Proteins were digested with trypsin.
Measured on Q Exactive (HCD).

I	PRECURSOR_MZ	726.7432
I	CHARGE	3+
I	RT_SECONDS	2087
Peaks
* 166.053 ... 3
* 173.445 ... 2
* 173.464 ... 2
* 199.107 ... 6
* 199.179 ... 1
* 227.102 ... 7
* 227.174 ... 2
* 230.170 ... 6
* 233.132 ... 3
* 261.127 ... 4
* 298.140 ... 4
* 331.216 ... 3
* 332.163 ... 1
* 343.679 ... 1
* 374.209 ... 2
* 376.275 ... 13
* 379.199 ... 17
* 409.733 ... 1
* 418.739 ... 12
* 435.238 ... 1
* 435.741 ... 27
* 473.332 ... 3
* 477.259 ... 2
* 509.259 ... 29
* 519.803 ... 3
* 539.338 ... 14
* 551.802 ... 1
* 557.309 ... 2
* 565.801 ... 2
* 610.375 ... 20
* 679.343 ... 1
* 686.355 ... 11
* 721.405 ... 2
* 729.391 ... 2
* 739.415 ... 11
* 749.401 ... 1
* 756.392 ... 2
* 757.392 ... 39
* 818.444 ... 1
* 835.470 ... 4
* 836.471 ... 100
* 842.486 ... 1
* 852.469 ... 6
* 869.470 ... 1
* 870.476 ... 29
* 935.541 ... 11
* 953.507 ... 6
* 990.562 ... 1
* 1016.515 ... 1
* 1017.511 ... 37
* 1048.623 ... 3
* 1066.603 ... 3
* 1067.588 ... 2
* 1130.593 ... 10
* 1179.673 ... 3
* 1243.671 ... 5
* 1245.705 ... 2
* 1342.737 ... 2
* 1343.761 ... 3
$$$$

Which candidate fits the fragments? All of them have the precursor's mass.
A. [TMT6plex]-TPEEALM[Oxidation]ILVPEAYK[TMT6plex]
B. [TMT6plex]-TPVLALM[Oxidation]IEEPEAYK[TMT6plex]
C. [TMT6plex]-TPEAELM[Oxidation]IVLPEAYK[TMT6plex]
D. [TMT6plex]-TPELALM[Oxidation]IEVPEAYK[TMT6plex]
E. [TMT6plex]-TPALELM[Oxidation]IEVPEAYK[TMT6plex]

Candidate A, [TMT6plex]-TPEEALM[Oxidation]ILVPEAYK[TMT6plex]. Count the b and y ions that match: 17 for A, 8 for B, 14 for C, 11 for D and 10 for E.

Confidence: secure
Peak annotations: 836.47 [y5], 757.39 [b5], 1017.51 [b7], 870.48 [b6], 610.38 [y3], 539.34 [y2], 376.28 [y1], 418.74 [y5(2+)], 686.36 [b4], 739.42 [y4], 935.54 [y6], 1130.59 [b8], 227.10 [int. PE], 230.17 [whole tag], 953.51 [b7-CH4SO], 852.47 [b6-H2O], 199.11 [int. PE-CO], 1243.67 [b9], 261.13 [int. LM[Oxidation]], 298.14 [int. PEA], 1066.60 [b8-CH4SO], 1179.67 [b9-CH4SO], 233.13 [int. LM[Oxidation]-CO], 1048.62 [y7], 331.22 [b1], 557.31 [b3], 1342.74 [b10], 721.41 [y4-H2O], 374.21 [int. LM[Oxidation]I], 227.17 [int. IL], 842.49 [a6], 332.16 [int. ALM[Oxidation]], 409.73 [y5-H2O(2+)], 199.18 [int. IL-CO]